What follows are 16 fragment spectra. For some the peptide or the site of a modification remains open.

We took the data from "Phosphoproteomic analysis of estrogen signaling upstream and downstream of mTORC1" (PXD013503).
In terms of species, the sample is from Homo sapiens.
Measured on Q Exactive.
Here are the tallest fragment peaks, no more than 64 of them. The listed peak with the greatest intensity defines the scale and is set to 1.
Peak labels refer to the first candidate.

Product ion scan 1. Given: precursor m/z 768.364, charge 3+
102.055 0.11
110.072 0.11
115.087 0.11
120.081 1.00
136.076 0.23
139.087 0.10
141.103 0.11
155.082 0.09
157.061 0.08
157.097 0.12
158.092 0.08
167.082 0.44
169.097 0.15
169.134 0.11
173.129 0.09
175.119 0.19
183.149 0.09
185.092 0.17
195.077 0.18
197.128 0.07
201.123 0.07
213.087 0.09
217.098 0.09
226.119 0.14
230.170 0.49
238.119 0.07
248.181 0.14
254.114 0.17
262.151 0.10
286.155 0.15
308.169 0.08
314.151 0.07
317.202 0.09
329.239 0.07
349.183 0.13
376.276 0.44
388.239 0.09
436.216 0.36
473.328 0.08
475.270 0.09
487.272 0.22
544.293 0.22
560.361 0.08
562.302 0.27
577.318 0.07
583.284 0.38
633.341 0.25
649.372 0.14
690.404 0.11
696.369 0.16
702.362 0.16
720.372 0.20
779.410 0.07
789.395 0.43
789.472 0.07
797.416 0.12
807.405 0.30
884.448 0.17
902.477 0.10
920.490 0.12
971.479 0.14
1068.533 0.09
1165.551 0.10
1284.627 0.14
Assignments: no assignments
Peptide candidates: unknown

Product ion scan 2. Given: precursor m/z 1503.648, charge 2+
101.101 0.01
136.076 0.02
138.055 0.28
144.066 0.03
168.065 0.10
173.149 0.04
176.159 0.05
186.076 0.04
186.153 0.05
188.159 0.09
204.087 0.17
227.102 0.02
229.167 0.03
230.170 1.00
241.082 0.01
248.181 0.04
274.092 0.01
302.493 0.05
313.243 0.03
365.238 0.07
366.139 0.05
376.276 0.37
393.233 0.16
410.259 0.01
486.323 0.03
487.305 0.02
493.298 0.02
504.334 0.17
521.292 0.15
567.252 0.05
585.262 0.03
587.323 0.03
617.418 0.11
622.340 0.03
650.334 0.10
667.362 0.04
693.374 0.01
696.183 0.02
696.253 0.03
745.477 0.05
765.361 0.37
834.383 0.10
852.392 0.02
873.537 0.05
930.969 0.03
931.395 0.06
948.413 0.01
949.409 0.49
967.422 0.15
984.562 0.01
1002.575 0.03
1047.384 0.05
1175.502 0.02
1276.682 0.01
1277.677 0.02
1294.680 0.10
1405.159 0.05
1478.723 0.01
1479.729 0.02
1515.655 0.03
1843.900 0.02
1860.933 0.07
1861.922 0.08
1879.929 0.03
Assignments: no assignments
Peptide candidates: no reliable match

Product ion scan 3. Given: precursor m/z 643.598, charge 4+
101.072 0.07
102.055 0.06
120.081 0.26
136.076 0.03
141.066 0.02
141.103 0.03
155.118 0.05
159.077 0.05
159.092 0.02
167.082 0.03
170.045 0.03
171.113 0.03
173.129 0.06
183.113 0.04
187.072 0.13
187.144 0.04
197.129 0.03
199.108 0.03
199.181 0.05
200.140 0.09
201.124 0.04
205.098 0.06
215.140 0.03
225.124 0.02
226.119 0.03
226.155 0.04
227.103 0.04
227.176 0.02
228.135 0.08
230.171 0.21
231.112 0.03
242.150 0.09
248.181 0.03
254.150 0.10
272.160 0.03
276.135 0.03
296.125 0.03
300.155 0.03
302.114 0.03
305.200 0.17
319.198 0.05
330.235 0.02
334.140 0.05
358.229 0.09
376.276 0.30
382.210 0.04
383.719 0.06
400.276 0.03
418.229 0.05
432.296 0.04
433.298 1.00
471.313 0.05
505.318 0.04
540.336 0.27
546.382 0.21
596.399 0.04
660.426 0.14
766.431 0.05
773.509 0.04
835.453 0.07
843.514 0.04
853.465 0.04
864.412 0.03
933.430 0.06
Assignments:
101.072: imm(Q)
102.055: imm(E)
120.081: imm(F)
141.066: GT-18 internal
159.077: GT internal
171.113: LG internal
173.129: SL-28 internal
183.113: SL-18 internal
187.072: GE internal
187.144: TL-28 internal
197.129: TL-18 internal
199.108: PE-28 internal
200.140: LN-28 internal
201.124: SL internal
205.098: FG internal
215.140: TL internal
227.103: PE internal
228.135: LN internal
230.171: intact tag
242.150: LQ internal
254.150: LGT-18 internal
272.160: LGT internal
276.135: QF internal
300.155: GEL internal
330.235: a(1)
334.140: FGE internal
358.229: b(1)
376.276: y(1)
433.298: y(2)
471.313: b(2)
540.336: b(3)-98
546.382: y(3)
660.426: y(4)
766.431: b(5)-98
773.509: y(5)
864.412: b(5)
933.430: b(6)-18
Peptide candidates:
1) [TMT6plex]-QLS[Phospho]PESLGTLQFGELNLGK[TMT6plex] via the M+2 peak 95%

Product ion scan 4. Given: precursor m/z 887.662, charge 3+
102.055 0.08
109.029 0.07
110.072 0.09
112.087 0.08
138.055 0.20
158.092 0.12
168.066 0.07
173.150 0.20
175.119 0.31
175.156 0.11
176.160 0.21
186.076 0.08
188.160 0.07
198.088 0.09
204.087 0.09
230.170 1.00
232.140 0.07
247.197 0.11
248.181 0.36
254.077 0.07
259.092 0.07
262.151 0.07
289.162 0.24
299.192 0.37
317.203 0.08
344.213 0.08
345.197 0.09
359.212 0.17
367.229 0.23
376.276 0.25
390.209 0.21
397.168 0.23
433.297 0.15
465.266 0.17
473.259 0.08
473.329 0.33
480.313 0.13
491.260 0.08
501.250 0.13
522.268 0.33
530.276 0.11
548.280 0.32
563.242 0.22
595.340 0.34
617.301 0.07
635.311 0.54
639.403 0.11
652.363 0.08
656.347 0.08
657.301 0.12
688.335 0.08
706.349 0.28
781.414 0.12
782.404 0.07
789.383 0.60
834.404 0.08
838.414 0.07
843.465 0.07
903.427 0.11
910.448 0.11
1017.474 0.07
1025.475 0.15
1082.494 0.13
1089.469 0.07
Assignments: no assignments
Peptide candidates: unassigned

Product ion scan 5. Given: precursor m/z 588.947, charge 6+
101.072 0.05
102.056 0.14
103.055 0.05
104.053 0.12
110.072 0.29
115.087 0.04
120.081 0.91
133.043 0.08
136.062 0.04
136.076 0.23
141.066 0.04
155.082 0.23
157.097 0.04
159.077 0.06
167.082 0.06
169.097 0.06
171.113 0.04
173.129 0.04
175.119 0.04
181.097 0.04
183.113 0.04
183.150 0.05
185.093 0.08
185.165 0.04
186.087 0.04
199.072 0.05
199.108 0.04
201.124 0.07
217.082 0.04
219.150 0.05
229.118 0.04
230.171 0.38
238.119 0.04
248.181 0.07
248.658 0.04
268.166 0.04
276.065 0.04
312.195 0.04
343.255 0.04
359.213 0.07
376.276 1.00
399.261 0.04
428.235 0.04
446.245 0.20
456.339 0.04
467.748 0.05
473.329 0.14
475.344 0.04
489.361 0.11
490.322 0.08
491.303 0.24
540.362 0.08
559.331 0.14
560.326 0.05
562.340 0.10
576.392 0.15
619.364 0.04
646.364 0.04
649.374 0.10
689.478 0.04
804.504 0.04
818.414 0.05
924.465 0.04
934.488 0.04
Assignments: no assignments
Peptide candidates: not identified

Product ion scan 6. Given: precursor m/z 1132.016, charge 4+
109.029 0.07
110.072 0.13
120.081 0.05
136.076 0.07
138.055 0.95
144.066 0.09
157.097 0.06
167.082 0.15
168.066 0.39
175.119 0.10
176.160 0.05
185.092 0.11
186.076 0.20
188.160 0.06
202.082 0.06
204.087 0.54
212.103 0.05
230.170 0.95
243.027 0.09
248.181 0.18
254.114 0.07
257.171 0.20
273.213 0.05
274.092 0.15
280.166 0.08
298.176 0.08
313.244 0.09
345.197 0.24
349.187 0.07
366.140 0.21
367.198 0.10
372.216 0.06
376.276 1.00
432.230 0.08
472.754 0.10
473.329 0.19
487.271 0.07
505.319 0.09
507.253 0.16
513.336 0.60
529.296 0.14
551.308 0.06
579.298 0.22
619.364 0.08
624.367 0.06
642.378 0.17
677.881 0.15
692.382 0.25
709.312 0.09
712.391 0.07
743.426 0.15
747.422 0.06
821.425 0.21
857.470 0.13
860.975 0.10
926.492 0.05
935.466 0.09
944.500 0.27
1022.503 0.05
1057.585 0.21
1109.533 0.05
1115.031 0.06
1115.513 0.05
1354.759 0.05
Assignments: no assignments
Peptide candidates: not identified

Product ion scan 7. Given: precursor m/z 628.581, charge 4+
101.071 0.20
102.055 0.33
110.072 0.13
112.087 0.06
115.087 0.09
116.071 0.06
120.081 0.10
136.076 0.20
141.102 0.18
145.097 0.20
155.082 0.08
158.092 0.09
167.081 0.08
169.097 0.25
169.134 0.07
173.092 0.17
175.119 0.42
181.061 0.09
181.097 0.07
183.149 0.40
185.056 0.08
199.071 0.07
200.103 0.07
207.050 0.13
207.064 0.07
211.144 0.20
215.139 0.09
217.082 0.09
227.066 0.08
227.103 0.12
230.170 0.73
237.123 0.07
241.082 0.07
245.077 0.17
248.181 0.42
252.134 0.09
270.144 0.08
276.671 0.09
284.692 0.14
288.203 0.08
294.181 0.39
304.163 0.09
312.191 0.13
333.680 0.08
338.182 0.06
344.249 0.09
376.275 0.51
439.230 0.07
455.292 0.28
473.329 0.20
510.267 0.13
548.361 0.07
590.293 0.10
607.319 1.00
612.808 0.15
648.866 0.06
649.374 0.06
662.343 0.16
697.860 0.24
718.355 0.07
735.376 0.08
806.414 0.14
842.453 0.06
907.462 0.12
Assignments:
101.071: imm(Q)
112.087: imm(R-17)
136.076: imm(Y)
158.092: y(1)-17
175.119: y(1)
230.170: intact tag
252.134: PAT-18 internal
270.144: PAT internal
294.181: PLT-18 internal
304.163: y(5)(2+)
312.191: PLT internal
338.182: y(2)
439.230: y(3)
455.292: b(2)-98
510.267: y(4)
590.293: y(5)-17
607.319: y(5)
612.808: b(8)(2+)
648.866: b(10)-98(2+)
649.374: b(10)-98(2+)+i
662.343: b(9)(2+)
697.860: b(10)(2+)
718.355: y(6)-17
735.376: y(6)
806.414: y(7)
907.462: y(8)
Peptide candidates:
1) [TMT6plex]-RS[Phospho]PPRASYVAPLTAQPATYR 80%
2) [TMT6plex]-RSPPRAS[Phospho]YVAPLTAQPATYR 15%
Localization is not certain.

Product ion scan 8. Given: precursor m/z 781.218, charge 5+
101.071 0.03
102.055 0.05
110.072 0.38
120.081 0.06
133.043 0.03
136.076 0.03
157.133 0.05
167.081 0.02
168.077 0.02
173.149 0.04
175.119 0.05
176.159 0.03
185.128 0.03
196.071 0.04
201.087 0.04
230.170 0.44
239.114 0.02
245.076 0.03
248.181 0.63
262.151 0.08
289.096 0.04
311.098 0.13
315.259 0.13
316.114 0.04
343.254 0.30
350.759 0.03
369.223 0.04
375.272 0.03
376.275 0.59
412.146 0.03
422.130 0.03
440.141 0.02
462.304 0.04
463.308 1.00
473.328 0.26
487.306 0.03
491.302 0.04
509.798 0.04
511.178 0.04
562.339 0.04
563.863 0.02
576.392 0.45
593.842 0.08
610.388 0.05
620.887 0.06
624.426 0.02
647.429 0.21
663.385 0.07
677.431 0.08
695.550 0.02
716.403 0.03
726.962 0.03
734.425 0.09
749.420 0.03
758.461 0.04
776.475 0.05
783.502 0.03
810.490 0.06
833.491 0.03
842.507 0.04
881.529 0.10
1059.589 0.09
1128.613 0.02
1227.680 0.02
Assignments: no assignments
Peptide candidates: unassigned

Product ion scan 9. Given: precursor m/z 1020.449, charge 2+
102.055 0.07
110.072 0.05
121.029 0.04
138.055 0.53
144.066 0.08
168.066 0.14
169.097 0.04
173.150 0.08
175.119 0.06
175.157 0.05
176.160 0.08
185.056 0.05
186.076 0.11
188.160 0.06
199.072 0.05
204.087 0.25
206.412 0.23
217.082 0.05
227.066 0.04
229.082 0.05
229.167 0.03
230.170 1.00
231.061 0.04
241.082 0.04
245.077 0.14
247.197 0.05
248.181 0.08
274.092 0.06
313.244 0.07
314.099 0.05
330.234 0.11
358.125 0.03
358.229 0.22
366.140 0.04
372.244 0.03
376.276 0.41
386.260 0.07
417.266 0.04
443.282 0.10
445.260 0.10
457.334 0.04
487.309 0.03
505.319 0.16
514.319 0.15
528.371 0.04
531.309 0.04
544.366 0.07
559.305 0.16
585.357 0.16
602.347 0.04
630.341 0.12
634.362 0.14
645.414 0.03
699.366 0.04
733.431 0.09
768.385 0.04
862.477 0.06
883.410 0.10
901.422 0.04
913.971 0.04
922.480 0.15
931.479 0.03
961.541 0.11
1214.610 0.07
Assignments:
102.055: imm(E)
230.170: intact tag
330.234: a(1)
358.229: b(1)
376.276: y(1)
417.266: a(2)
445.260: b(2)
487.309: y(2)-18
505.319: y(2)
531.309: a(3)
559.305: b(3)
602.347: a(4)
630.341: b(4)
634.362: y(3)
699.366: b(5)-98
733.431: y(4)
862.477: y(5)
961.541: y(6)
Peptide candidates:
1) [TMT6plex]-QSNAS[Phospho]S[Phospho]DVEVEEK[TMT6plex] 99%

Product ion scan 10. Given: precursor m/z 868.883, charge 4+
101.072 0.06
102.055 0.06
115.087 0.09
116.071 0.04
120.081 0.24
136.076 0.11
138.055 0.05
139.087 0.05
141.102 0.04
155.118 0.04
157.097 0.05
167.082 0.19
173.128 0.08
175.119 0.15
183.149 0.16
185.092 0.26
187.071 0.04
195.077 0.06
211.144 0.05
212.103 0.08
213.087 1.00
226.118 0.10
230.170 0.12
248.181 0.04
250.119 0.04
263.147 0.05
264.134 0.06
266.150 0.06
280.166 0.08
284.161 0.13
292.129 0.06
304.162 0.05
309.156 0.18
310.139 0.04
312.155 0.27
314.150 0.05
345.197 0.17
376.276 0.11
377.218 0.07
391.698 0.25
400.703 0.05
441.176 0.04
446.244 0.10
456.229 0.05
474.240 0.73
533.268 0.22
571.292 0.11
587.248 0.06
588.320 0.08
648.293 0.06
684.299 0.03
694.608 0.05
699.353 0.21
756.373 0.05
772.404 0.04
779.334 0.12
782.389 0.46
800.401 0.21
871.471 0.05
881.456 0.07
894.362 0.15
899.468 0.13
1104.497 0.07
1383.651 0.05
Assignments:
101.072: imm(Q)
102.055: imm(E)
120.081: imm(F)
157.097: PS-28 internal
167.082: PS-18 internal
175.119: y(1)
183.149: PL-28 internal
185.092: PS internal
187.071: GE internal
211.144: PL internal
213.087: PD internal
226.118: PQ internal
230.170: intact tag
266.150: VPS-18 internal
284.161: VPS internal
292.129: SFG internal
304.162: y(2)
312.155: VPD internal
345.197: b(1)
446.244: a(2)
456.229: b(2)-18
474.240: b(2)
533.268: y(4)
571.292: b(3)
648.293: y(5)
699.353: b(4)
772.404: a(5)
779.334: y(6)
782.389: b(5)-18
800.401: b(5)
871.471: a(6)
881.456: b(6)-18
894.362: y(7)
899.468: b(6)
1104.497: y(9)
1383.651: y(12)-98
Peptide candidates:
1) [TMT6plex]-DEPQTVPDVPSFGES[Phospho]PPLS[Phospho]PIDMDTQER 80%
2) [TMT6plex]-DEPQTVPDVPS[Phospho]FGESPPLS[Phospho]PIDMDTQER 15%
Localization is not certain.

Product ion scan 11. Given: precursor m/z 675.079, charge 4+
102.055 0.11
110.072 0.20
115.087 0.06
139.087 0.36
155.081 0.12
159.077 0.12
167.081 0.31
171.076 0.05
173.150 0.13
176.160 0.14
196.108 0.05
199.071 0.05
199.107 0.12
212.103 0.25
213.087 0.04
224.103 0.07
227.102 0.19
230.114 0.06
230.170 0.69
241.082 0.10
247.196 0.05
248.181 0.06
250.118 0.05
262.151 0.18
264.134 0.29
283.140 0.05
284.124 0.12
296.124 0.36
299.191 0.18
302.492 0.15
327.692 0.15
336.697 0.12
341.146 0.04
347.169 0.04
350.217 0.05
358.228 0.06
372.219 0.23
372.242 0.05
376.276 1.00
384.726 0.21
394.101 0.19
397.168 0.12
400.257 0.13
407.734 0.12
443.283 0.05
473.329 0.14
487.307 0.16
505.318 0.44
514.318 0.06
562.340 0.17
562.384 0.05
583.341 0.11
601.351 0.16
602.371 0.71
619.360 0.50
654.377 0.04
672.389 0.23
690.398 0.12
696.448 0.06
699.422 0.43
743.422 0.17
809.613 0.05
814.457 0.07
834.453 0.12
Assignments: no assignments
Peptide candidates: unknown

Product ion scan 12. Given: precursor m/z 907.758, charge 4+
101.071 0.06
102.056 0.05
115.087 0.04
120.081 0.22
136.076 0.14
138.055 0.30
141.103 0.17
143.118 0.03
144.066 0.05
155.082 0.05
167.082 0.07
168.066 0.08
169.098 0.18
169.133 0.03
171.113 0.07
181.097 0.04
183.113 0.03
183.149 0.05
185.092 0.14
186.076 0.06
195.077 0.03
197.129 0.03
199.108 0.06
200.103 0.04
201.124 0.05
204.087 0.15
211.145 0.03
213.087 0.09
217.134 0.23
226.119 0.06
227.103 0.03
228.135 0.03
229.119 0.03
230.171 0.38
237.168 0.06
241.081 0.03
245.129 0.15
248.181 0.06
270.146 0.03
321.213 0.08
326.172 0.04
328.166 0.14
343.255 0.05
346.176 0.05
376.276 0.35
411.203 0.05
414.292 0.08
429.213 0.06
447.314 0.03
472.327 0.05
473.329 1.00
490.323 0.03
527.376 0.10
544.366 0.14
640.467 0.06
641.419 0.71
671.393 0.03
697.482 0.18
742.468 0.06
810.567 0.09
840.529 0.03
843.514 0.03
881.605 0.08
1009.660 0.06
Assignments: no assignments
Peptide candidates: unknown

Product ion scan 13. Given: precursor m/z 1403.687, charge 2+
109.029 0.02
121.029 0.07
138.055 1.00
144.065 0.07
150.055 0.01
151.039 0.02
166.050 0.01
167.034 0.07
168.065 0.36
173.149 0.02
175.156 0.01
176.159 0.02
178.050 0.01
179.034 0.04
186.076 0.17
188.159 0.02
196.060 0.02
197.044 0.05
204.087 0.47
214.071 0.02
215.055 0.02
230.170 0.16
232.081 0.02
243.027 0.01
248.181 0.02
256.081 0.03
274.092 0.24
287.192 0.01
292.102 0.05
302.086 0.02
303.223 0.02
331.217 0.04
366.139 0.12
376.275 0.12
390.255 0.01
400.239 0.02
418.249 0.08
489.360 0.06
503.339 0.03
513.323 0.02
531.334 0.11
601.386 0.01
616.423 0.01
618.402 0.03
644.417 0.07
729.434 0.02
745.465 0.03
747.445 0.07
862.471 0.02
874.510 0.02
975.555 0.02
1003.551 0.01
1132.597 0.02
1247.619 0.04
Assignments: no assignments
Peptide candidates: none found

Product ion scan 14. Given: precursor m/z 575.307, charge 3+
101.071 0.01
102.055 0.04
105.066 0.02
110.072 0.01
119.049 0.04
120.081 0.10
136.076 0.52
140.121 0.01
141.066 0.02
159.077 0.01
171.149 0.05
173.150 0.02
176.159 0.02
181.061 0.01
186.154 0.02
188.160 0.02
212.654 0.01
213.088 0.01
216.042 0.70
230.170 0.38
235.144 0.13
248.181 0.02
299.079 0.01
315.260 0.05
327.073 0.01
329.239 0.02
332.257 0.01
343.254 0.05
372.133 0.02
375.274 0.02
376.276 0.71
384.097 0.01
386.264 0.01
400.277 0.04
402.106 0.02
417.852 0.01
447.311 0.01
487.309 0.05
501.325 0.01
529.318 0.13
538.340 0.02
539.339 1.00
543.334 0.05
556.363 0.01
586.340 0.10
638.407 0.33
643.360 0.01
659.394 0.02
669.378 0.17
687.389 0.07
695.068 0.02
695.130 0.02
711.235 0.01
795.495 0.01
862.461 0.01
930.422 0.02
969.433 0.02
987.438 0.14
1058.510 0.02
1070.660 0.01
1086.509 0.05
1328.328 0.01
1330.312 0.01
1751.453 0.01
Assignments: no assignments
Peptide candidates: unknown

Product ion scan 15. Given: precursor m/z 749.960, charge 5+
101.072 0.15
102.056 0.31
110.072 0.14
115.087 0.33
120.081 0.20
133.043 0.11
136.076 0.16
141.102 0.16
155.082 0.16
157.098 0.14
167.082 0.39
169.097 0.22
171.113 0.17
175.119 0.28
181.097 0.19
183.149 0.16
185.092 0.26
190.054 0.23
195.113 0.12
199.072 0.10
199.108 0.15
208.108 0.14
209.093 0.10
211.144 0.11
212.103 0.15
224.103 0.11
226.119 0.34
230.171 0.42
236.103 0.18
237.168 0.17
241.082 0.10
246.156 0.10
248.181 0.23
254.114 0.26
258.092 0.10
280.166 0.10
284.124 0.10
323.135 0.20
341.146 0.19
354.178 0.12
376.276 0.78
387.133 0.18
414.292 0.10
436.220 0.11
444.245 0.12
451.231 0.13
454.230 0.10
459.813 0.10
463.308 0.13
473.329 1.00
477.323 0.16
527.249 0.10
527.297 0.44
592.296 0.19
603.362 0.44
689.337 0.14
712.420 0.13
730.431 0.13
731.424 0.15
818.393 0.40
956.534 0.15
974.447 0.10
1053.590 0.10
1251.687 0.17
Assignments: no assignments
Peptide candidates: none found

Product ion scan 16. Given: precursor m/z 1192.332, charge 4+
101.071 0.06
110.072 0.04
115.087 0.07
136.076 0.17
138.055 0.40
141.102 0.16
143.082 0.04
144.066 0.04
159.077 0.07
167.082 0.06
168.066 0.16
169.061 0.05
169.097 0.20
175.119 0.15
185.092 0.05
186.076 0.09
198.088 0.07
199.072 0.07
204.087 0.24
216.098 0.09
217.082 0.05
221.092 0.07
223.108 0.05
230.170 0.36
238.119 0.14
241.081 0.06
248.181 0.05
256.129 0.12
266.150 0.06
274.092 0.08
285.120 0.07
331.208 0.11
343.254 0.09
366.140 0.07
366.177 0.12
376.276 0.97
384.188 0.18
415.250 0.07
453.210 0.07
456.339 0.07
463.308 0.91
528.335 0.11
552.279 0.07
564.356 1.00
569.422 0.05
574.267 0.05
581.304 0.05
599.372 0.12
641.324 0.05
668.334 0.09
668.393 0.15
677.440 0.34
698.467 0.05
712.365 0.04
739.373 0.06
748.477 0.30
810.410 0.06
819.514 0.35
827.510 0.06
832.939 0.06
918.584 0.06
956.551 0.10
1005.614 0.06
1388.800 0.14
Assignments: no assignments
Peptide candidates: not identified